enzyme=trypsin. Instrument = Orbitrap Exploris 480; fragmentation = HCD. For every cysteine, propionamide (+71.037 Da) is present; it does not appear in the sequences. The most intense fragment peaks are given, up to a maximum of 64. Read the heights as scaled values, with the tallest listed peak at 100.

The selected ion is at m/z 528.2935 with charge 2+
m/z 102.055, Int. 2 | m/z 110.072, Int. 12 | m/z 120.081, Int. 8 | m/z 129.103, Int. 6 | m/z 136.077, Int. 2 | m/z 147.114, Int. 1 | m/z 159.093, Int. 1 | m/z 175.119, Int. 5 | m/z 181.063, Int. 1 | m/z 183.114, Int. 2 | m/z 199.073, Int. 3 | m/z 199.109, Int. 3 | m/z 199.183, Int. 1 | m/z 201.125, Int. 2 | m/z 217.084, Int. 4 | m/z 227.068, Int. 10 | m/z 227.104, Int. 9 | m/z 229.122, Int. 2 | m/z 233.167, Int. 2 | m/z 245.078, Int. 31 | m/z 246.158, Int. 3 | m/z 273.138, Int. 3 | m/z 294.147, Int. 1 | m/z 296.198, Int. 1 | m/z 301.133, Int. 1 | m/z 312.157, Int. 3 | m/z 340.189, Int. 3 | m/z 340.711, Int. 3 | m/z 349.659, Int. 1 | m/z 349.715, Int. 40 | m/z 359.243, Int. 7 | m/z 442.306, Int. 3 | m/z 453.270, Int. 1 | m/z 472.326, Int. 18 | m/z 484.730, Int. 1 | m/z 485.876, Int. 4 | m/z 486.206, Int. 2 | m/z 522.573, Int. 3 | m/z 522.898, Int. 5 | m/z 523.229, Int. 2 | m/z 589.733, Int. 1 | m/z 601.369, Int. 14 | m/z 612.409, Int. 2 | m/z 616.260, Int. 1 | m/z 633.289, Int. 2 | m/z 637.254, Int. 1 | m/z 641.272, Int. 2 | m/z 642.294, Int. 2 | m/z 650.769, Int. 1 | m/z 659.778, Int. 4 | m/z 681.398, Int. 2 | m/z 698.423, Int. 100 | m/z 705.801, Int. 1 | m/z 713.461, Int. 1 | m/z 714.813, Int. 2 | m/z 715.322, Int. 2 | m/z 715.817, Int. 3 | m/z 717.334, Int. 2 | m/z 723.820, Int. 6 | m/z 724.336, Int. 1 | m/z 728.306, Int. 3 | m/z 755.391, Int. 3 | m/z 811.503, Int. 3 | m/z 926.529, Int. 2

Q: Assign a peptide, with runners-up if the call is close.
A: EDIPEILAR
Reliability: 99%

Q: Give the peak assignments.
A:
y1	175.119
y2	246.158
y3	359.243
y4	472.326
y5	601.369
y6	698.423
y6(2+)	349.715
y7	811.503
y8	926.529
b2	245.078
y6-NH3	681.398
y6-H2O(2+)	340.711
b2-H2O	227.068
a1	102.055
a2	217.084
internal-PE-CO	199.109
internal-PE	227.104
internal-IPE	340.189
internal-IPEI	453.270